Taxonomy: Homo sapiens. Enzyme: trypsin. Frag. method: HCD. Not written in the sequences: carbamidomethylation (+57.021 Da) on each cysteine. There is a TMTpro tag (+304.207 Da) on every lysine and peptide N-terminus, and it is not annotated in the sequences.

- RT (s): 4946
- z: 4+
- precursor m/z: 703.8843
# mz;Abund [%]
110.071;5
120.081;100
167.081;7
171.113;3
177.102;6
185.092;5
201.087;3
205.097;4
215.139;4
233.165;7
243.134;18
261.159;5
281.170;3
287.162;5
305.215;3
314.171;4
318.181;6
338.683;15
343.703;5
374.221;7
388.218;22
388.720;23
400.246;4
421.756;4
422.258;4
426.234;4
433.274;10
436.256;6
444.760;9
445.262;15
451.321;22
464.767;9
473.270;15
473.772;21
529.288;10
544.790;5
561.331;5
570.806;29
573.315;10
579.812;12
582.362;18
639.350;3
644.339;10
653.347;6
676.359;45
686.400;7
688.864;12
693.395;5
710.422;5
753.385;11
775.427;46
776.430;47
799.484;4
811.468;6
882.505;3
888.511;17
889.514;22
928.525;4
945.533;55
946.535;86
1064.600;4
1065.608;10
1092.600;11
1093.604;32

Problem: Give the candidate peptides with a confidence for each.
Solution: MHILEETFAEPSLQATQMK, fairly confident

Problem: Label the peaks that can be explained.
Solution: 110.071 imm(H), 120.081 imm(F), 287.162 b2²⁺, 305.215 tag ion, 343.703 b3²⁺, 400.246 b4²⁺, 426.234 PSLQ internal, 436.256 b1, 451.321 y1, 464.767 b5²⁺, 529.288 b6²⁺, 570.806 b7-H2O²⁺, 573.315 b2, 579.812 b7²⁺, 582.362 y2, 644.339 b8-H2O²⁺, 653.347 b8²⁺, 686.400 b3, 688.864 b9²⁺, 693.395 y3-NH3, 710.422 y3, 753.385 b10²⁺, 799.484 b4, 811.468 y4, 882.505 y5, 928.525 b5

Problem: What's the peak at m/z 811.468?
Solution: The peak at m/z 811.468 belongs to y4, i.e. the last 4 residues (TQMK), charge 1+.

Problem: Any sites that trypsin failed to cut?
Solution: Zero.

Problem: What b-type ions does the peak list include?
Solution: b1, b2, b3, b4, b5, b6, b7, b8, b9 and b10.

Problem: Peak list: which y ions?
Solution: y1, y2, y3, y4 and y5.